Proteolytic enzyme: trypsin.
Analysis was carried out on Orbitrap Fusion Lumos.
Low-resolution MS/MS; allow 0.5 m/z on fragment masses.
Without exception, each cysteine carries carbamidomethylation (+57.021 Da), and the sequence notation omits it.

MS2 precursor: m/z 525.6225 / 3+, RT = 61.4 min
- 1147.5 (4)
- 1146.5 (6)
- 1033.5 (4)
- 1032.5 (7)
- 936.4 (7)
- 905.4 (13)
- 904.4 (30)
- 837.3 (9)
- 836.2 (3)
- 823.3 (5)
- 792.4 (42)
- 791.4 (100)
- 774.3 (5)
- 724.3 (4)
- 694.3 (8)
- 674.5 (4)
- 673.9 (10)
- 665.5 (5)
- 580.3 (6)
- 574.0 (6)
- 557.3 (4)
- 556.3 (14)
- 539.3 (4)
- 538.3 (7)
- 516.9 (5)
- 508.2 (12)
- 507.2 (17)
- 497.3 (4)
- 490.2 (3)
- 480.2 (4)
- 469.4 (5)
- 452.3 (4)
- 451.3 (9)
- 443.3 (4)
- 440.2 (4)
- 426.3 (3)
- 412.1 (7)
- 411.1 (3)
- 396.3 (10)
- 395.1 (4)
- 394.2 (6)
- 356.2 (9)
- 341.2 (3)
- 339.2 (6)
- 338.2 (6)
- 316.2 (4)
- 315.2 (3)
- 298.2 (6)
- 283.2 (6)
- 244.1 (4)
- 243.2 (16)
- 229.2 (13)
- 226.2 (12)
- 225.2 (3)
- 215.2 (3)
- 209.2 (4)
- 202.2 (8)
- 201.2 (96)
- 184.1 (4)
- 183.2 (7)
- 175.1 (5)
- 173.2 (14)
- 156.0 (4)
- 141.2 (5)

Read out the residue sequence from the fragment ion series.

The precursor appears at m/z 525.6225 with charge 3+; its neutral mass is 1573.846 Da.

y ladder, starting at 19.018 for water plus a proton, read from the C-terminus:
y1 175.1: +156.1 = R
y3 451.3: +276.2 = a gap consistent with E + F, or E + M(+15.99), or L/I + Y
y4 580.3: +129.0 = E
y5 694.3: +114.0 = N
y6 791.4: +97.1 = P
y7 904.4: +113.0 = L/I
y8 1032.5: +128.1 = K/Q
y9 1146.5: +114.0 = N
Taking the last y ion from MH+ leaves 428.4 = residues left unassigned

b ladder from the N-terminus, baseline proton = 1.007:
b2 229.2: +228.2 = a gap consistent with D + L/I, or E + V, or M + P, or N + N
b3 316.2: +87.0 = S

Across the two ladders, b 316.2 to the complement of y 1146.5: 113.2 = L/I

So far the sequence reads [228.2]SLN(K/Q)LPNE[276.2]R, with masses in place of the unread parts. Leu and Ile weigh the same, so both are written L.

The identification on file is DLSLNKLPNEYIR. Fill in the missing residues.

The gap of 228.2 is DL, calculated 228.111.
The gap of 276.2 is YI, calculated 276.147.
Its calculated mass is 1573.846 Da, and the precursor gives 1573.846.

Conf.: 0.99
Matched peaks: 175.1 is y1+; 451.3 is y3+; 226.2 is y3++; 580.3 is y4+; 694.3 is y5+; 791.4 is y6+; 396.3 is y6++; 904.4 is y7+; 1032.5 is y8+; 516.9 is y8++; 1146.5 is y9+; 574.0 is y9++; 673.9 is y11++; 229.2 is b2+; 316.2 is b3+; 774.3 is y6-NH3+; 298.2 is b3-H2O+; 201.2 is a2+; 792.4 is y6+ isotope; 905.4 is y7+ isotope; 1033.5 is y8+ isotope; 1147.5 is y9+ isotope